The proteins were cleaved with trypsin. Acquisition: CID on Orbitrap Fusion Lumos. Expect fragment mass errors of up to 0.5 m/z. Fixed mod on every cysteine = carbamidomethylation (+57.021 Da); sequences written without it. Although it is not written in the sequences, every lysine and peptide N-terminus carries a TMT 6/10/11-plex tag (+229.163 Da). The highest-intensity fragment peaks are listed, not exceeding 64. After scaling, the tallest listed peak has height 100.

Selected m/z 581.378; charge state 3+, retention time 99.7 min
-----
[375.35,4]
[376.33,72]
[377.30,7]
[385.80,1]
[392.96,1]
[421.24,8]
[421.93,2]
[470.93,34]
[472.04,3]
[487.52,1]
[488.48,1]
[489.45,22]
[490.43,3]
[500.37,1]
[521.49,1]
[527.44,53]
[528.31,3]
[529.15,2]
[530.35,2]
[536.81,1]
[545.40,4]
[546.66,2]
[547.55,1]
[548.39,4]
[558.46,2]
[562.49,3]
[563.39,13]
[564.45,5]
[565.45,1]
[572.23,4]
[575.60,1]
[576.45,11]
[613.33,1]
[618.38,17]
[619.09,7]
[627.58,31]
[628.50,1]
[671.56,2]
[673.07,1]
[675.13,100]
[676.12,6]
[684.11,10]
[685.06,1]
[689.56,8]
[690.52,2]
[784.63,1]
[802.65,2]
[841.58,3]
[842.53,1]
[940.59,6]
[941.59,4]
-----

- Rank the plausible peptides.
  LDALQAVILSIK
How sure: 99%
Alternatives: none close

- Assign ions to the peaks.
  376.33	y1
377.30	y1 isotope
421.24	b6++
470.93	b7++
489.45	y2
490.43	y2 isotope
527.44	b8++
558.46	y3-H2O
576.45	y3
618.38	b10-H2O++
627.58	b10++
675.13	b11-H2O++
684.11	b11++
689.56	y4
690.52	y4 isotope
802.65	y5
841.58	b6
842.53	b6 isotope
940.59	b7
941.59	b7 isotope

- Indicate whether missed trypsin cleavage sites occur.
  No site was missed.